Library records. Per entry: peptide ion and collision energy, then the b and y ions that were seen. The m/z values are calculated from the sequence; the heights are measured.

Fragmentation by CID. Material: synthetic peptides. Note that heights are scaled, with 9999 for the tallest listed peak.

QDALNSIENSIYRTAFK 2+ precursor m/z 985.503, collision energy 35
pico 294.18 intens. 106 y2
pico 315.13 intens. 424 b3
pico 365.22 intens. 419 y3
pico 428.21 intens. 187 b4
pico 466.27 intens. 7050 y4
pico 493.28 intens. 317 y8++
pico 542.26 intens. 559 b5
pico 550.30 intens. 449 y9++
pico 614.82 intens. 403 y10++
pico 622.37 intens. 1219 y5
pico 629.29 intens. 477 b6
pico 671.36 intens. 589 y11++
pico 714.88 intens. 478 y12++
pico 742.37 intens. 5707 b7
pico 752.87 intens. 537 b13++
pico 771.90 intens. 1003 y13++
pico 785.43 intens. 2500 y6
pico 803.40 intens. 850 b14++
pico 828.44 intens. 1515 y14++
pico 838.92 intens. 1662 b15++
pico 863.96 intens. 9999 y15++
pico 871.42 intens. 3379 b8
pico 898.51 intens. 1622 y7
pico 912.45 intens. 3715 b16++
pico 921.47 intens. 6557 y16++
pico 985.46 intens. 52 b9
pico 985.55 intens. 52 y8
pico 1072.49 intens. 564 b10
pico 1099.59 intens. 2580 y9
pico 1185.57 intens. 306 b11
pico 1228.63 intens. 3154 y10
pico 1341.72 intens. 809 y11
pico 1348.64 intens. 573 b12
pico 1428.75 intens. 1147 y12
pico 1504.74 intens. 2837 b13
pico 1542.79 intens. 933 y13
pico 1605.79 intens. 118 b14
pico 1655.88 intens. 487 y14
pico 1676.82 intens. 1063 b15
pico 1726.91 intens. 279 y15
pico 1823.89 intens. 402 b16

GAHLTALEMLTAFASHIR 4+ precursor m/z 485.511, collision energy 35
pico 171.44 intens. 29 y4+++
pico 175.12 intens. 206 y1
pico 190.11 intens. 55 b4++
pico 195.12 intens. 49 y5+++
pico 213.13 intens. 23 y3++
pico 240.63 intens. 46 b5++
pico 244.14 intens. 162 y6+++
pico 256.65 intens. 38 y4++
pico 266.12 intens. 196 b3
pico 267.82 intens. 96 y7+++
pico 276.15 intens. 316 b6++
pico 288.20 intens. 249 y2
pico 292.17 intens. 151 y5++
pico 301.50 intens. 214 y8+++
pico 332.69 intens. 2145 b7++
pico 339.19 intens. 676 y9+++
pico 365.70 intens. 1106 y6++
pico 379.21 intens. 141 b4
pico 382.87 intens. 4592 y10+++
pico 397.21 intens. 4536 b8++
pico 401.22 intens. 1887 y7++
pico 425.26 intens. 209 y3
pico 425.89 intens. 1431 y11+++
pico 451.75 intens. 8168 y8++
pico 462.73 intens. 4450 b9++
pico 463.58 intens. 3701 y12+++
pico 480.26 intens. 150 b5
pico 508.29 intens. 7968 y9++
pico 512.29 intens. 133 y4
pico 519.28 intens. 3615 b10++
pico 551.28 intens. 1665 b16+++
pico 551.29 intens. 1665 b6
pico 558.64 intens. 11 y15+++
pico 569.80 intens. 1084 b11++
pico 573.81 intens. 9999 y10++
pico 583.33 intens. 219 y5
pico 588.97 intens. 90 b17+++
pico 628.00 intens. 207 y17+++
pico 638.33 intens. 6157 y11++
pico 664.38 intens. 1634 b7
pico 678.85 intens. 46 b13++
pico 694.87 intens. 239 y12++
pico 714.37 intens. 24 b14++
pico 730.39 intens. 201 y13++
pico 730.40 intens. 201 y6
pico 793.42 intens. 1846 b8
pico 801.44 intens. 62 y7
pico 902.48 intens. 20 y8
pico 924.46 intens. 963 b9
pico 1037.54 intens. 27 b10

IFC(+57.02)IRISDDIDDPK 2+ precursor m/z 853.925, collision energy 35
pico 244.17 intens. 963 y2
pico 261.16 intens. 49 b2
pico 359.19 intens. 386 y3
pico 409.18 intens. 85 y7++
pico 421.19 intens. 63 b3
pico 474.22 intens. 140 y4
pico 503.26 intens. 39 b8++
pico 509.24 intens. 31 y9++
pico 534.27 intens. 44 b4
pico 587.29 intens. 749 y10++
pico 587.30 intens. 749 y5
pico 617.32 intens. 63 b10++
pico 643.83 intens. 134 y11++
pico 674.83 intens. 107 b11++
pico 690.38 intens. 339 b5
pico 702.33 intens. 1644 y6
pico 723.85 intens. 362 y12++
pico 732.35 intens. 151 b12++
pico 797.38 intens. 543 y13++
pico 803.46 intens. 323 b6
pico 817.36 intens. 384 y7
pico 890.49 intens. 133 b7
pico 904.39 intens. 234 y8
pico 1005.52 intens. 2140 b8
pico 1017.47 intens. 143 y9
pico 1120.55 intens. 1251 b9
pico 1173.57 intens. 42 y10
pico 1233.63 intens. 202 b10
pico 1286.66 intens. 24 y11
pico 1348.66 intens. 1532 b11
pico 1446.69 intens. 85 y12
pico 1463.68 intens. 9999 b12
pico 1560.74 intens. 68 b13
pico 1593.76 intens. 24 y13

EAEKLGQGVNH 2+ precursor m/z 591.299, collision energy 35
pico 201.09 intens. 203 b2
pico 270.12 intens. 2661 y2
pico 286.16 intens. 9 b5++
pico 306.15 intens. 15 y6++
pico 330.13 intens. 788 b3
pico 362.69 intens. 23 y7++
pico 369.19 intens. 436 y3
pico 378.70 intens. 12 b7++
pico 407.21 intens. 56 b8++
pico 426.21 intens. 3476 y4
pico 426.74 intens. 3547 y8++
pico 458.22 intens. 1106 b4
pico 491.26 intens. 1764 y9++
pico 513.76 intens. 252 b10++
pico 526.78 intens. 3098 y10++
pico 554.27 intens. 1695 y5
pico 571.31 intens. 2551 b5
pico 611.29 intens. 9999 y6
pico 628.33 intens. 605 b6
pico 724.37 intens. 6816 y7
pico 756.39 intens. 990 b7
pico 813.41 intens. 169 b8
pico 852.47 intens. 1998 y8
pico 912.48 intens. 1875 b9
pico 981.51 intens. 515 y9
pico 1026.52 intens. 2939 b10
pico 1052.55 intens. 5 y10

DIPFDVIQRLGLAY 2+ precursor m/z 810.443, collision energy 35
pico 229.12 intens. 38 b2
pico 253.12 intens. 280 y2
pico 326.17 intens. 7 b3
pico 366.20 intens. 251 y3
pico 410.74 intens. 7 y7++
pico 423.22 intens. 527 y4
pico 467.28 intens. 7 y8++
pico 473.24 intens. 68 b4
pico 536.31 intens. 598 y5
pico 542.79 intens. 137 b9++
pico 574.33 intens. 10 y10++
pico 588.27 intens. 114 b5
pico 599.33 intens. 627 b10++
pico 627.85 intens. 3025 b11++
pico 647.86 intens. 112 y11++
pico 684.39 intens. 6030 b12++
pico 687.33 intens. 803 b6
pico 692.41 intens. 1027 y6
pico 696.39 intens. 9999 y12++
pico 719.91 intens. 8734 b13++
pico 800.42 intens. 463 b7
pico 820.47 intens. 831 y7
pico 928.48 intens. 713 b8
pico 933.55 intens. 611 y8
pico 1032.62 intens. 419 y9
pico 1084.58 intens. 1082 b9
pico 1147.65 intens. 193 y10
pico 1197.66 intens. 2152 b10
pico 1254.68 intens. 1148 b11
pico 1294.72 intens. 62 y11
pico 1367.77 intens. 726 b12
pico 1391.77 intens. 594 y12
pico 1438.81 intens. 16 b13
pico 1504.85 intens. 7 y13

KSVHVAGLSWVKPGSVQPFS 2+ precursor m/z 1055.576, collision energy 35
pico 315.20 intens. 69 b3
pico 350.17 intens. 659 y3
pico 452.26 intens. 840 b4
pico 478.23 intens. 475 y4
pico 523.29 intens. 555 y10++
pico 533.30 intens. 730 b10++
pico 551.33 intens. 2040 b5
pico 577.30 intens. 288 y5
pico 616.33 intens. 11 y11++
pico 622.37 intens. 1460 b6
pico 664.33 intens. 439 y6
pico 679.39 intens. 567 b7
pico 695.40 intens. 205 b13++
pico 716.39 intens. 100 y13++
pico 721.35 intens. 500 y7
pico 723.91 intens. 196 b14++
pico 767.43 intens. 230 b15++
pico 780.41 intens. 228 y15++
pico 792.47 intens. 3540 b8
pico 816.96 intens. 950 b16++
pico 818.40 intens. 8788 y8
pico 879.50 intens. 2434 b9
pico 880.99 intens. 9999 b17++
pico 898.48 intens. 1651 y17++
pico 929.52 intens. 928 b18++
pico 946.50 intens. 5966 y9
pico 991.53 intens. 2334 y19++
pico 1003.05 intens. 6967 b19++
pico 1045.57 intens. 2103 y10
pico 1065.58 intens. 1501 b10
pico 1164.65 intens. 9301 b11
pico 1231.65 intens. 2123 y11
pico 1292.75 intens. 6210 b12
pico 1318.68 intens. 4353 y12
pico 1389.80 intens. 230 b13
pico 1431.76 intens. 956 y13
pico 1446.82 intens. 633 b14
pico 1488.78 intens. 2773 y14
pico 1533.85 intens. 272 b15
pico 1559.82 intens. 4223 y15
pico 1632.92 intens. 1753 b16
pico 1658.89 intens. 981 y16
pico 1760.98 intens. 1774 b17
pico 1795.95 intens. 334 y17
pico 1895.02 intens. 68 y18
pico 1982.05 intens. 63 y19